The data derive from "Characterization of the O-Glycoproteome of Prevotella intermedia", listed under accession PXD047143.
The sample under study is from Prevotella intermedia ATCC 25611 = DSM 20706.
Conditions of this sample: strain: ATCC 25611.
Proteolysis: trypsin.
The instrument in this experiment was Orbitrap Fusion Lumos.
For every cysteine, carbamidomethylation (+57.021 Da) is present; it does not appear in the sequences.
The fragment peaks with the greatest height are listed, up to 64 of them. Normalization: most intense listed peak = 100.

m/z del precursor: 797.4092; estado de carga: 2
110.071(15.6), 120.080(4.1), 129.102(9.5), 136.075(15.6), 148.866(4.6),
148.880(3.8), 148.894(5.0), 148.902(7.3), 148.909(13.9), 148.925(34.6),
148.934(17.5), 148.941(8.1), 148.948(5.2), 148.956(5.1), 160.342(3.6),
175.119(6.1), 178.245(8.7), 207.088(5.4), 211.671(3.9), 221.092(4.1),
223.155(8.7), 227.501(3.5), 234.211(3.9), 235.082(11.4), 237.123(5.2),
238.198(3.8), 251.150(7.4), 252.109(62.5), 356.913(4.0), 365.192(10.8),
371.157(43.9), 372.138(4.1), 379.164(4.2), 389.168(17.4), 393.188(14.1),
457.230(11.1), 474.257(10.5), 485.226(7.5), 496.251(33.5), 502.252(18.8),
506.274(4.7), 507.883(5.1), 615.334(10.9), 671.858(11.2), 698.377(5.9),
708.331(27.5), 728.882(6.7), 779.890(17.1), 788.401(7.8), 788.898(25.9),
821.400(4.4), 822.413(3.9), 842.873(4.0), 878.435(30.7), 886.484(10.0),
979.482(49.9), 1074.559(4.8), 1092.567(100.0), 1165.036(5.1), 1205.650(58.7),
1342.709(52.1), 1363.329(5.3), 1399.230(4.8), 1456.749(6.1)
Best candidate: HNHILTGLPDTYGR [0.99]
Mods: none | Molecular formula: C70H108N22O21 | Share of listed intensity explained: 74% | Neutral mass: 1592.804 Da | Residues the ladder does not order: G7-L8, P9-D10, T11-G13
Annotation:
175.119: y1
496.251: y4
708.331: y6
878.435: y8
979.482: y9
1092.567: y10
1205.650: y11
1342.709: y12
671.858: y12++
1456.749: y13
728.882: y13++
252.109: b2
389.168: b3
502.252: b4
615.334: b5
886.484: b8
1074.559: y10-H2O
235.082: b2-NH3
371.157: b3-H2O
372.138: b3-NH3
485.226: b4-NH3
698.377: b6-H2O
474.257: a4
788.401: parent-H2O++
788.898: parent-NH3++
221.092: internal YG
223.155: internal HI-CO
251.150: internal HI
365.192: internal NHI
110.071: Imm-H
136.075: Imm-Y